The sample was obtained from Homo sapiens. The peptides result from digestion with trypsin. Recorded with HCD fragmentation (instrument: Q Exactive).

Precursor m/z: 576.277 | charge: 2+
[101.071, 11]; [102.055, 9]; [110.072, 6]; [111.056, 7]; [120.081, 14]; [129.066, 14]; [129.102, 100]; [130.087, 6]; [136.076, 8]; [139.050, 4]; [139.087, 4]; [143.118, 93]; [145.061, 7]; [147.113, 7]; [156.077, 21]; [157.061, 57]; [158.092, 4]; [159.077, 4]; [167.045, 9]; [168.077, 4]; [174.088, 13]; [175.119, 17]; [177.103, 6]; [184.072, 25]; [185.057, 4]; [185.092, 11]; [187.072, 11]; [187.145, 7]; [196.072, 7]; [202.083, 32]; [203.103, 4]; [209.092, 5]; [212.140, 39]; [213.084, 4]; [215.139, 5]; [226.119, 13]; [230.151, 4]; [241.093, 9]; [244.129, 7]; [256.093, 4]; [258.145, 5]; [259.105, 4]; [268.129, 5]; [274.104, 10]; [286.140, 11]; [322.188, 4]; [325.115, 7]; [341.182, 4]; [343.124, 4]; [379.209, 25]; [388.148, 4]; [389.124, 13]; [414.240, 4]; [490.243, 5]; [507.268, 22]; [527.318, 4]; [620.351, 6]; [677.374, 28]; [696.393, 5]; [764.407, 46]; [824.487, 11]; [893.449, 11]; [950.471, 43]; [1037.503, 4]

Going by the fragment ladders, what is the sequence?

The precursor, m/z 576.277 with charge state 2+, has neutral mass 1150.539 Da.

With water plus a proton (19.018) as the starting point, the y ladder from the C-terminus reads:
y1 175.119: +156.101 = R
y2 322.188: +147.069 = F
y3 379.209: +57.021 = G
y4 507.268: +128.059 = Q
y5 620.351: +113.083 = L/I
y6 677.374: +57.023 = G
y7 764.407: +87.033 = S
y8 893.449: +129.042 = E
y9 950.471: +57.022 = G
y10 1037.503: +87.032 = S
What is left from the last y ion to MH+: 114.04 = G with the terminal +57.02

b-ion series, N-terminus onward, starting at 1.007 (a proton):
b2 202.083: +201.076 = a gap consistent with N + S
b3 259.105: +57.022 = G
b4 388.148: +129.043 = E

The peptide assignment is [+57.0215]-GSGESGIQGFR, for which the calculated mass is 1150.537 Da. Telling L from I takes more than these masses.

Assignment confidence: fairly high
Peak labels:
- y(1), 175.119
- y(2), 322.188
- y(3), 379.209
- y(4), 507.268
- y(5), 620.351
- y(6), 677.374
- y(7), 764.407
- y(8), 893.449
- y(9), 950.471
- y(10), 1037.503
- b(2), 202.083
- b(3), 259.105
- b(4), 388.148
- y(1)-17, 158.092
- y(4)-17, 490.243
- b(2)-18, 184.072
- b(3)-18, 241.093
- a(2), 174.088
- internal-SGE-18, 256.093
- internal-SGI, 258.145
- internal-SGE, 274.104
- immonium Q, 101.071
- immonium E, 102.055
- immonium F, 120.081